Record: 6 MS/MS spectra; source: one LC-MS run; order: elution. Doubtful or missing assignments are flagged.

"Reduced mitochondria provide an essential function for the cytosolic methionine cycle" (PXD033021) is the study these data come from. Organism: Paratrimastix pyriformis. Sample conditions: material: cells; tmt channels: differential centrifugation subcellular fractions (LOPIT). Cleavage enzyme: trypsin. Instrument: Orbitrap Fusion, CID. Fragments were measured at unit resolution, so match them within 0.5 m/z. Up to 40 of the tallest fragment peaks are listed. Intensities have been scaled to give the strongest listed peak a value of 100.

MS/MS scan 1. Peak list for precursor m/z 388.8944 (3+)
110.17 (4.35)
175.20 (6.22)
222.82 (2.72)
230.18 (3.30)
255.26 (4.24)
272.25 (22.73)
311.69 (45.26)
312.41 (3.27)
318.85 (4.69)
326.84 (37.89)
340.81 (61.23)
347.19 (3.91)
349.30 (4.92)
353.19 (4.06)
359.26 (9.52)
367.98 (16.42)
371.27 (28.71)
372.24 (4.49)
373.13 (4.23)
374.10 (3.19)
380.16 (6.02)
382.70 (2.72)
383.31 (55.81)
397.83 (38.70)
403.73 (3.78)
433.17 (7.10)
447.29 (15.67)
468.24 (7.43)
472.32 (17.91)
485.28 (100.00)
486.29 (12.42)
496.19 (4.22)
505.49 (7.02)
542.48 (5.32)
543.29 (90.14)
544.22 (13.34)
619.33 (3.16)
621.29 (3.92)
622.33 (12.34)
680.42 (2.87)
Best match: (+229.16)-EIAHNVPR
Assignment confidence: firm, 99%
Calculated monoisotopic mass: 1163.6614 Da | Residues whose order the peaks leave open: none
Fragment assignments:
- 110.17: imm H
- 175.20: y1
- 255.26: y2-NH3
- 272.25: y2
- 311.69: y5++
- 340.81: b4++
- 347.19: y6++
- 359.26: b1
- 371.27: y3
- 372.24: y3 iso1
- 383.31: p-H2O+++
- 397.83: b5++
- 403.73: y7++
- 447.29: b6++
- 468.24: y4-NH3
- 472.32: b2
- 485.28: y4
- 486.29: y4 iso1
- 543.29: b3
- 544.22: b3 iso1
- 622.33: y5
- 680.42: b4

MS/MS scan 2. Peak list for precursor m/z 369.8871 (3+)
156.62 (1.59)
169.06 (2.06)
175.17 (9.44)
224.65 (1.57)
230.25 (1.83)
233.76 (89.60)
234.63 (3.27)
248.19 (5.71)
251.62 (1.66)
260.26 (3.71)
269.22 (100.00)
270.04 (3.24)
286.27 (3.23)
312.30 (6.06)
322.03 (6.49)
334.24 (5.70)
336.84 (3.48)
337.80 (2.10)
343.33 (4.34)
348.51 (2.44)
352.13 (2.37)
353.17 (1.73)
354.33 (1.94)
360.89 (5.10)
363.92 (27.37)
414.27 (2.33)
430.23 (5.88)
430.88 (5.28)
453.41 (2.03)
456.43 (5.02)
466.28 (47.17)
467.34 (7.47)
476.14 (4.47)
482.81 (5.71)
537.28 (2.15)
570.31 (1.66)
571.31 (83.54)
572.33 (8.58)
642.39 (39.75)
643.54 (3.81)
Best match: (+229.16)-IIDAPGHR
Assignment confidence: firm, 99%
Calculated monoisotopic mass: 1106.6399 Da | Residues whose order the peaks leave open: P5-G6
Fragment assignments:
- 175.17: y1
- 233.76: y4++
- 269.22: y5++
- 312.30: y2
- 343.33: b1
- 363.92: p-H2O+++
- 456.43: b2
- 466.28: y4
- 537.28: y5
- 571.31: b3
- 572.33: b3 iso1
- 642.39: b4
- 643.54: b4 iso1

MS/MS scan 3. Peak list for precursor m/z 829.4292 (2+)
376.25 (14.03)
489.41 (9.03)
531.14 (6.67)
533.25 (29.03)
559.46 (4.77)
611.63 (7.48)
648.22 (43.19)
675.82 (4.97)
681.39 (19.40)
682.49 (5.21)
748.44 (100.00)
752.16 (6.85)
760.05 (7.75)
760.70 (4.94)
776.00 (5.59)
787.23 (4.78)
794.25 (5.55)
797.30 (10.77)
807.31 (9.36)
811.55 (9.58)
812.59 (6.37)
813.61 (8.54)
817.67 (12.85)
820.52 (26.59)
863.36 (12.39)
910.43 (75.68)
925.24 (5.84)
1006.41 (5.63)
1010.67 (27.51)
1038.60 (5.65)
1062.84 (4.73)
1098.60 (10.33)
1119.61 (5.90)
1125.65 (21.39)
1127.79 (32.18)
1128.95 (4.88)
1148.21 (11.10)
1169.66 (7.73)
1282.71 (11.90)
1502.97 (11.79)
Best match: (+229.16)-STDDFN(+0.98)GAMLK(+229.16)
Assignment confidence: firm, 99%
Calculated monoisotopic mass: 1656.8435 Da | Residues whose order the peaks leave open: S1-D3, G7-A8
Fragment assignments:
- 376.25: y1
- 489.41: y2
- 533.25: b3
- 648.22: b4
- 748.44: y5
- 820.52: p-H2O++
- 863.36: y6
- 910.43: b6
- 1010.67: y7
- 1038.60: b8
- 1125.65: y8
- 1169.66: b9
- 1282.71: b10

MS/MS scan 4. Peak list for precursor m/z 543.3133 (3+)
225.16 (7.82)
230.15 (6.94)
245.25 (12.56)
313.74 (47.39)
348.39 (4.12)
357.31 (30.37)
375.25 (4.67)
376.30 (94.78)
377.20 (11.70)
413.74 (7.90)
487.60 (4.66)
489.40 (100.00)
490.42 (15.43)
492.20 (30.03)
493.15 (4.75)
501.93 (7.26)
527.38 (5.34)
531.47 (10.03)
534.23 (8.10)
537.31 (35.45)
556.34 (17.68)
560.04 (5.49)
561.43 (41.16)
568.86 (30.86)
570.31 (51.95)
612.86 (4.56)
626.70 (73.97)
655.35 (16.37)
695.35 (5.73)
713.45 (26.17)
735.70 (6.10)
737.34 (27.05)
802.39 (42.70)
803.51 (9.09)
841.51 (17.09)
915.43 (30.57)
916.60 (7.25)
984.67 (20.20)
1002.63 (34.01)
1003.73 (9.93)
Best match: (+229.16)-FN(+0.98)YFLSHLK(+229.16)
Assignment confidence: firm, 99%
Calculated monoisotopic mass: 1626.9176 Da | Residues whose order the peaks leave open: F1-N2
Fragment assignments:
- 245.25: y2++
- 313.74: y3++
- 348.39: y4-H2O++
- 357.31: y4++
- 376.30: y1
- 413.74: y5++
- 487.60: y6++
- 489.40: y2
- 490.42: y2 iso1
- 492.20: b2
- 493.15: b2 iso1
- 501.93: b6++
- 537.31: p-H2O+++
- 560.04: y7-H2O++
- 561.43: b7-H2O++
- 568.86: y7++
- 570.31: b7++
- 626.70: y8++ or b8++
- 655.35: b3
- 713.45: y4
- 802.39: b4
- 803.51: b4 iso1
- 915.43: b5
- 916.60: b5 iso1
- 1002.63: b6
- 1003.73: b6 iso1

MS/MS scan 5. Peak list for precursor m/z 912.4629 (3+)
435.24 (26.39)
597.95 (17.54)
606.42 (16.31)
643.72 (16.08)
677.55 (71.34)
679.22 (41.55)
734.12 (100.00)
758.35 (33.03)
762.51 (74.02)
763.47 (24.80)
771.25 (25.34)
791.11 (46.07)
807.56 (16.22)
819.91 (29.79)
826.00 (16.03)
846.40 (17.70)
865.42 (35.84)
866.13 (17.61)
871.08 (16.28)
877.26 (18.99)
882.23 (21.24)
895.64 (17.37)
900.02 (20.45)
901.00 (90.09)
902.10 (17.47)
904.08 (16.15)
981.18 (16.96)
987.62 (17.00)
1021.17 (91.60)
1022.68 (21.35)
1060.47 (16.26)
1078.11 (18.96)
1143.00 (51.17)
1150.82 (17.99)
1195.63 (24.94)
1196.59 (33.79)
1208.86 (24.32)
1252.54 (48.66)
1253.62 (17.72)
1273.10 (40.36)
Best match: (+229.16)-ITAAGQPLTEAALGGC(+57.02)LWDEM(+15.99)ER via the M+1 peak
Assignment confidence: tentative, 40%
Fragment assignments:
- 606.42: y9++ or b10++
- 677.55: b12++
- 734.12: b13++
- 762.51: y13++ or b14++
- 791.11: b15++
- 871.08: b16++
- 877.26: y15++
- 1078.11: b19++
- 1143.00: b20++
- 1196.59: y22++

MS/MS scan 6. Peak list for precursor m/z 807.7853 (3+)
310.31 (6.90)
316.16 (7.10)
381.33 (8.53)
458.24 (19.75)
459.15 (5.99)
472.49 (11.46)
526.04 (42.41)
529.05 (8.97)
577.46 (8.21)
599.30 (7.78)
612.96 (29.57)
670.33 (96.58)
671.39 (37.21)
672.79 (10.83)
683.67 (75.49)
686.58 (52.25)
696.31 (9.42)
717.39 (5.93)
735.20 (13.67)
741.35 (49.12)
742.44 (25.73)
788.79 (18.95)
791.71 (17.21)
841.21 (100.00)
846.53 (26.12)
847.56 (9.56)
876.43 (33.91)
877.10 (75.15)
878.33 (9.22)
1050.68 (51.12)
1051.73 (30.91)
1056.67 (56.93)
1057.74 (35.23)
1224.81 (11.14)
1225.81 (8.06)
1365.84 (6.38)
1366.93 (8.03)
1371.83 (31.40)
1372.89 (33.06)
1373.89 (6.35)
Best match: (+229.16)-PVAGYEPLPAFPLVAPDPSVR
Assignment confidence: good, 90%
Calculated monoisotopic mass: 2420.3307 Da | Residues whose order the peaks leave open: P1-Y5, P16-D17, P18-R21
Fragment assignments:
- 458.24: y4
- 459.15: y4 iso1
- 472.49: b7++
- 526.04: y10++
- 529.05: b8++
- 577.46: b9++
- 599.30: y11++
- 612.96: b10++
- 670.33: y6
- 671.39: y6 iso1
- 683.67: y13++
- 686.58: b11++
- 717.39: b5
- 735.20: b12++
- 741.35: y7
- 742.44: y7 iso1
- 788.79: y15++
- 791.71: b13++
- 841.21: b14++
- 846.53: b6
- 847.56: b6 iso1
- 876.43: b15++
- 1050.68: y10
- 1051.73: y10 iso1
- 1056.67: b8
- 1057.74: b8 iso1
- 1224.81: b10
- 1225.81: b10 iso1
- 1365.84: y13
- 1371.83: b11
- 1372.89: b11 iso1